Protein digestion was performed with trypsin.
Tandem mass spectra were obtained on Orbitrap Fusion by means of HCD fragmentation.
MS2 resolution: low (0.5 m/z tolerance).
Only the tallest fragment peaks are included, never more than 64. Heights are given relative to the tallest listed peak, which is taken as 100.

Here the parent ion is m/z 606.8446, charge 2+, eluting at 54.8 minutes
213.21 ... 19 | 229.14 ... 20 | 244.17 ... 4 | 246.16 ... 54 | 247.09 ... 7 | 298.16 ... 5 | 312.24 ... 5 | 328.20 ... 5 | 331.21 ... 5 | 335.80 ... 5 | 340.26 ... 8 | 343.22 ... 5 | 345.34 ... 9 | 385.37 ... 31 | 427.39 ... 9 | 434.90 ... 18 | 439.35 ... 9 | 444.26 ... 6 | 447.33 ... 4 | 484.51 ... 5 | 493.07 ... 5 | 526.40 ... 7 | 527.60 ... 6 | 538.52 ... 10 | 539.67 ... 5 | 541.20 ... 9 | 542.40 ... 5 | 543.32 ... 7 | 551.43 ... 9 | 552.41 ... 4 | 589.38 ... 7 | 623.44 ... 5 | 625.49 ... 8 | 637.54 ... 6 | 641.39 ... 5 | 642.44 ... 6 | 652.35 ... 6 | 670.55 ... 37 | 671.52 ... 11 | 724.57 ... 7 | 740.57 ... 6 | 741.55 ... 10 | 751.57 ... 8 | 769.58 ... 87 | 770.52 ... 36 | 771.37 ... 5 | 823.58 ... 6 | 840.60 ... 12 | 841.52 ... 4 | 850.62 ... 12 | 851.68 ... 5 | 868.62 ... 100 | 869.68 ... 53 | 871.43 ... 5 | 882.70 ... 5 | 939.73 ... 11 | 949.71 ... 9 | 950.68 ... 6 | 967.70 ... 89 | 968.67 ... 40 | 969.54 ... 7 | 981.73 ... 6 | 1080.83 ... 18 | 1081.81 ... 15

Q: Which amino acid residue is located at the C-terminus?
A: Asparagine, i.e. N.

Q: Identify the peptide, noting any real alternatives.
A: KDSPLEVVVLN - very strong, 99%

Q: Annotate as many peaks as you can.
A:
ion	m/z
y2	246.16
y3	345.34
y4	444.26
y8	882.70
b2	244.17
b3	331.21
b6	670.55
b7	769.58
b7++	385.37
b8	868.62
b8++	434.90
b9	967.70
b10	1080.83
y2-NH3	229.14
y4-NH3	427.39
y5-NH3	526.40
b6-H2O	652.35
b7-H2O	751.57
b8-H2O	850.62
b9-H2O	949.71
a6	642.44
a7	741.55
a8	840.60
a9	939.73
b10++ or b5	541.20
b6 isotope	671.52
b7 isotope	770.52
b8 isotope	869.68
b9 isotope	968.67
b10 isotope	1081.81

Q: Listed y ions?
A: y2, y3, y4 and y8.

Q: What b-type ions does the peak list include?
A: b2, b3, b6, b7, b8, b9 and b10.

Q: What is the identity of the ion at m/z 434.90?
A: The ion at m/z 434.90 is b8++, corresponding to the first 8 residues (KDSPLEVV), charge 2+.

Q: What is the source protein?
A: Glyceraldehyde-3-phosphate dehydrogenase GAPB, chloroplastic (GAPB, P25857), residues 104 to 114; it is shared, with other genes numbering 2.